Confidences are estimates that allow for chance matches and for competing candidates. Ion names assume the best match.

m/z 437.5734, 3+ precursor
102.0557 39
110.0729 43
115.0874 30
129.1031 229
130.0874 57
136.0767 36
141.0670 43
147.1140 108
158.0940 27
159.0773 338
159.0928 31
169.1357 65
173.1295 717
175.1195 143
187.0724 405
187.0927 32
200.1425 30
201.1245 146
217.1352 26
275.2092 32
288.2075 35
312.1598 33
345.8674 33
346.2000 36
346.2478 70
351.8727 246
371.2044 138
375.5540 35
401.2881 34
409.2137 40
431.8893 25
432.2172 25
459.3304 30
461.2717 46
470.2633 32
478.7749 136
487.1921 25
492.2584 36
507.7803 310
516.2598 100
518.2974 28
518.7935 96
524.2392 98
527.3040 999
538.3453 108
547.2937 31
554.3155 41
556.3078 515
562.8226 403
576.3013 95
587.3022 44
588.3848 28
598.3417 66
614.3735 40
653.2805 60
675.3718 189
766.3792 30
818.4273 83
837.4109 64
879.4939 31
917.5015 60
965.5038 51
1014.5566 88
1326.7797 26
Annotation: 175.1195 = y1, 288.2075 = y2, 401.2881 = y3, 538.3453 = y4, 478.7749 = y7++, 527.3040 = y8++, 351.8727 = y8+++, 562.8226 = y9++, 375.5540 = y9+++, 598.3417 = y10++, 187.0724 = b2, 158.0940 = y1-NH3, 470.2633 = y7-NH3++, 518.2974 = y8-H2O++, 518.7935 = y8-NH3++, 554.3155 = y9-NH3++, 159.0773 = a2, 516.2598 = PFRD internal, 110.0729 = imm. H
Sequence: DAAPFRDHLIR, probability 99%
Modified residues: none
Calculated monoisotopic mass: 1309.6891 Da
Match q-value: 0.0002
Source protein: AlgX/AlgJ SGNH hydrolase-like domain-containing protein (C3Y92_16205, A0A4P6I419)
Position in protein: 66-76
Stretches of unproven order: F5-D7
Probable co-eluting peptide: SLPPVDDELAKK (3+), giving 147.1140 = y1, 201.1245 = b2, 275.2092 = y2, 346.2478 = y3, 459.3304 = y4, 818.4273 = y7, 917.5015 = y8, 1014.5566 = y9

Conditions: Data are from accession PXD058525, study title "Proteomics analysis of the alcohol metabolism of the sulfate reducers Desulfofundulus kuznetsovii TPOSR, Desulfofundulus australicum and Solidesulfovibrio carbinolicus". Label-free proteomics of sulfate-reducing bacteria grown on different alcohols as electron donors, with lactate as a non-alcohol control, to identify the alcohol dehydrogenases and aldehyde oxidoreductases used. Desulfofundulus kuznetsovii TPOSR was grown on methanol, ethanol, propanediols, butanol, pentanol and heptanol, with and without cobalt and vitamin B12. Desulfofundulus australicum and Solidesulfovibrio carbinolicus were grown on methanol, ethanol and lactate, in biological triplicates. Digestion: trypsin. The mass spectrometer used was Orbitrap Exploris 480, with HCD as the fragmentation method.